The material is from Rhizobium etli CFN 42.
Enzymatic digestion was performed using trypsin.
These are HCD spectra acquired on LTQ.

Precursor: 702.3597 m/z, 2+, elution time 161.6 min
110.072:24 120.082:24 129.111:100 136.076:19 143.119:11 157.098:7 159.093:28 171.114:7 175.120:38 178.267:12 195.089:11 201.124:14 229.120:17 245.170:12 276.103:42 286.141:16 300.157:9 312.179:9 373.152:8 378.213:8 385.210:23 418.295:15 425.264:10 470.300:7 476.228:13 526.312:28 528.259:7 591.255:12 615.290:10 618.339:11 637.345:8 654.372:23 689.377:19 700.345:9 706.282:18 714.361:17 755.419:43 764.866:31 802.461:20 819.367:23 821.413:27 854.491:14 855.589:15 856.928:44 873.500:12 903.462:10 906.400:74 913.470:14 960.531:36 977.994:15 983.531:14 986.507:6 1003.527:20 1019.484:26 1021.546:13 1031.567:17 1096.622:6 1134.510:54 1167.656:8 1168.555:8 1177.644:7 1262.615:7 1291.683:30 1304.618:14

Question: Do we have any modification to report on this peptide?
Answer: No, none.

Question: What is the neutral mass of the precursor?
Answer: (m/z − 1.00728) × 2 = 1402.705 Da.

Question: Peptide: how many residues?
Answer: Number of residues: 13.

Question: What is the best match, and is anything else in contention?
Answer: ADWASALATGWVR
P(correct): 0.99

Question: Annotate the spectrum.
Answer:
y1 +R: 175.12
y5: 618.34
y6 +A: 689.38
y7 +L: 802.46
y8 +A: 873.50
y9 +S: 960.53
y10 +A: 1031.57
b3 +ADW: 373.15
Imm-W: 159.09
Looks chimeric with: HGLGYSVFSSVQHEIALEVTQTIHR, 4+, precursor 702.87. Ions: b2 195.09, y2 312.18, y3 425.26, y4 526.31, b5 528.26, b6 615.29, y5 654.37, b7 714.36, y6 755.42, y7 854.49, y8 983.53, y9 1096.62, y10 1167.66, b12 1262.62